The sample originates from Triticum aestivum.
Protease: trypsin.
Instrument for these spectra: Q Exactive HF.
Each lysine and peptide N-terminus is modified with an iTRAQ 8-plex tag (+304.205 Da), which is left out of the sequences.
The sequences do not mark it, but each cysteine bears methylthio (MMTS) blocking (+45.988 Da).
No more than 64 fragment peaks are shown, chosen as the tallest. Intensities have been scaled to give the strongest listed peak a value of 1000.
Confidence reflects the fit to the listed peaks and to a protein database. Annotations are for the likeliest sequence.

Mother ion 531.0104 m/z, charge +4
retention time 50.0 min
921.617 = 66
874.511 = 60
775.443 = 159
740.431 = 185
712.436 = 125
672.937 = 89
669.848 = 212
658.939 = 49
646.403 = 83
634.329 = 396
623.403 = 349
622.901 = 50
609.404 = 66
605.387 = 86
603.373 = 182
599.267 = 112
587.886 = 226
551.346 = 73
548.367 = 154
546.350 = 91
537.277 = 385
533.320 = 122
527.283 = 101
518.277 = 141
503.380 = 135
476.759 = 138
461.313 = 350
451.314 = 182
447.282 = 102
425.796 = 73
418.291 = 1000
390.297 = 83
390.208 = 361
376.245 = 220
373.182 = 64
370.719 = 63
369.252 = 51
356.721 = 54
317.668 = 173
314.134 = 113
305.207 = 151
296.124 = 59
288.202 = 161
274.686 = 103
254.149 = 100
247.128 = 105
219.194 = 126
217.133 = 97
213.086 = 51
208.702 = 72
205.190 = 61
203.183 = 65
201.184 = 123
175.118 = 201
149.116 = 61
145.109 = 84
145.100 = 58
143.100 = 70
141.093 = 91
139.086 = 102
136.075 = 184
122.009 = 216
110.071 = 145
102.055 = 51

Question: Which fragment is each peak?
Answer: 110.07 [H immonium]; 175.12 [y1]; 296.12 [internal PDT-H2O]; 314.13 [internal PDT]; 317.67 [y5^2]; 370.72 [b5^2]; 373.18 [y3-NH3]; 376.25 [b1]; 390.21 [y3]; 447.28 [b2]; 476.76 [b7^2]; 518.28 [b8-H2O^2]; 527.28 [b8^2]; 537.28 [y4]; 546.35 [b3]; 599.27 [internal PDTLGD]; 603.37 [b4]; 634.33 [y5]; 669.85 [b11^2]; 712.44 [a5]; 740.43 [b5]

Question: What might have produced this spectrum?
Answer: AAVGHPDTLGDCPFSQR (0.99)
Apparently also in the isolation window: EVIEVLGPK (3+), giving 451.31 [y1]; 533.32 [b2]; 548.37 [y2]; 605.39 [y3]; 646.40 [b3]; 775.44 [b4]; 874.51 [b5]